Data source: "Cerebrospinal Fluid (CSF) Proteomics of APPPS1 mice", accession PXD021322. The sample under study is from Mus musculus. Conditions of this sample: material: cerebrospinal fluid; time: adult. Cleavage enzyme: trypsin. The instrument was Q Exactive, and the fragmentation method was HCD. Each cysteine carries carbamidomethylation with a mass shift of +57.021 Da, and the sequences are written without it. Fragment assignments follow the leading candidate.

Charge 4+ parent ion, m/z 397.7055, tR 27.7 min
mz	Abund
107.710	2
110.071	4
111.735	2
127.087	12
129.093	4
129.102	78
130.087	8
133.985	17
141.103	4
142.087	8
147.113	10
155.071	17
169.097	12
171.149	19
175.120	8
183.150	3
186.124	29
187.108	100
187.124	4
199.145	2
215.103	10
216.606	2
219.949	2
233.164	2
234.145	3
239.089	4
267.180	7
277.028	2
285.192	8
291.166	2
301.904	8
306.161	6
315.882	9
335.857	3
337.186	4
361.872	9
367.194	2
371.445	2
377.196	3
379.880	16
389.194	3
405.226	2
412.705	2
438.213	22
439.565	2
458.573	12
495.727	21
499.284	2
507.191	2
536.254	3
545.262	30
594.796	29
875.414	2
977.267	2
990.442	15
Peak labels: y1 +K at 147.113, y2 +S at 234.145, y3 +G at 291.166, y6²⁺ +RPE at 337.186, y8 +SD at 875.414, y8²⁺ at 438.213, y9 +D at 990.442, y9²⁺ at 495.727, y10²⁺ +V at 545.262, y11²⁺ +V at 594.796, y12³⁺ +K at 439.565, y13³⁺ +G at 458.573, b2 +DV at 215.103, b5 +GKV at 499.284, y1-H2O at 129.102, y1-NH3 at 130.087, y10-H2O²⁺ at 536.254, a2 at 187.108, internal-VV-CO at 171.149, internal-GK at 186.124, internal-VV at 199.145, internal-VGK at 285.192
Candidate: DVGKVVDSDRPEGSK
P(correct): 99%
Formula: C65H110N20O26
Calculated mass: 1586.7900 Da
Share of listed intensity explained: 69%
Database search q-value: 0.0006
Order taken from the database: D1-V2, S8-D9, R10-E12